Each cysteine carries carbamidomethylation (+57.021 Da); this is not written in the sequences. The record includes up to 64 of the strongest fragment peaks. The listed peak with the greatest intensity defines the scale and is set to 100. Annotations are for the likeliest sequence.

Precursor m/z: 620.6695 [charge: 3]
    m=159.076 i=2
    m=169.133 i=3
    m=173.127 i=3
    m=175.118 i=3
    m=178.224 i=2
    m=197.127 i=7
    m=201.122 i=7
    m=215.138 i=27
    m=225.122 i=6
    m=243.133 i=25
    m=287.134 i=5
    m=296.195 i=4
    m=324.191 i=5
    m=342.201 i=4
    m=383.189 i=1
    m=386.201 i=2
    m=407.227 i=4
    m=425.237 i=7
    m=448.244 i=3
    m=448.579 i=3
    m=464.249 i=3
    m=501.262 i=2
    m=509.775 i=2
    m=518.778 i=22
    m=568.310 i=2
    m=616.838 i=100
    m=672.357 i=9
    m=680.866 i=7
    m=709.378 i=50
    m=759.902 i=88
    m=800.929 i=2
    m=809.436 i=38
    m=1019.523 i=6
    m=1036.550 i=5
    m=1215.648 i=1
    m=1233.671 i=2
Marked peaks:
TG internal: 159.076
PV-CO internal: 169.133
VT-CO internal: 173.127
y1: 175.118
PV internal: 197.127
VT internal: 201.122
a2: 215.138
b2-H2O: 225.122
b2: 243.133
TGQ internal: 287.134
b3-H2O: 324.191
b3: 342.201
VTGQ internal: 386.201
b4-H2O: 425.237
y9-H2O++: 509.775
y9++: 518.778
y10++: 568.310
y11++: 616.838
y12-NH3++: 672.357
y12++: 680.866
y13++: 709.378
y14++: 759.902
y15-NH3++: 800.929
y15++: 809.436
y9-NH3: 1019.523
y9: 1036.550
y11-NH3: 1215.648
Assignment: ELVTGQPVPSTYLGSRR (confidence 99%)
Elemental formula: C81H134N24O26 | Error: -1.8 ppm | Cleavages seen: 8 of 16 | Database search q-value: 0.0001 | Protein: Galactofuranosyltransferase GlfT1 (glfT1, A0R5Z2) | Measured neutral mass: 1858.987 Da

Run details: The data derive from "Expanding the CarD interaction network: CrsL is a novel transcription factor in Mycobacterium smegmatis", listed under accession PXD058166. Sample from Mycolicibacterium smegmatis. FLAG pull-downs were used to find interaction partners of the essential transcription factor CarD and of ApeB in Mycobacterium smegmatis. Eluates from CarD-FLAG, ApeB-FLAG and untagged wild-type strains were analysed at exponential and stationary growth phase, one run each. Recorded for this sample: material: cells; genotype: ApeB-FLAG; treatment: anhydrotetracycline induction; dose: 10 ng/mL anhydrotetracycline; time: stationary phase (24 h); medium: Middlebrook 7H9 with 0.2% glycerol and 0.05% Tween 80; extract: anti-FLAG immunoprecipitation eluate. Digested with trypsin. Instrument = Orbitrap Fusion Lumos; fragmentation = HCD.